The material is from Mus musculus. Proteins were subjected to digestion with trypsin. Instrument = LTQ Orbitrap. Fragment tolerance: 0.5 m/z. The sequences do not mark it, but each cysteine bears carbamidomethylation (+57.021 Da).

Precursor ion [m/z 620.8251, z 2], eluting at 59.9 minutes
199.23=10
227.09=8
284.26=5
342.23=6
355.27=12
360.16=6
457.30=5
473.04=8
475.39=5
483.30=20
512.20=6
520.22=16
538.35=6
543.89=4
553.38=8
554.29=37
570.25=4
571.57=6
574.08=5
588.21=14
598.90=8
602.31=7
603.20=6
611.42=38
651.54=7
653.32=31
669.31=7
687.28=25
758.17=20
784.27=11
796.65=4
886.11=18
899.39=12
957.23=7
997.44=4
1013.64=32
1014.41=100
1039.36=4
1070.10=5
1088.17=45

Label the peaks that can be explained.
284.26 (y2 +MK[Label:13C(6)]), 355.27 (y3 +A), 483.30 (y4 +Q), 554.29 (y5 +A), 653.32 (y6 +V), 784.27 (y7 +M), 899.39 (y8 +D), 1014.41 (y9 +D), 227.09 (b2 +LI), 342.23 (b3 +D), 457.30 (b4 +D), 588.21 (b5 +M), 687.28 (b6 +V), 758.17 (b7 +A), 886.11 (b8 +Q), 957.23 (b9 +A), 1088.17 (b10 +M), 997.44 (y9-NH3), 570.25 (b5-H2O), 669.31 (b6-H2O), 199.23 (a2), 611.42 (parent-H2O²⁺)

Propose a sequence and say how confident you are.
#1 LIDDMVAQAMK[Label:13C(6)] [confident, 99%]

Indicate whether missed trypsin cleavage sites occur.
None present.

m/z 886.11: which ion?
The ion b8 accounts for m/z 886.11: the first 8 residues (LIDDMVAQ), charge 1+.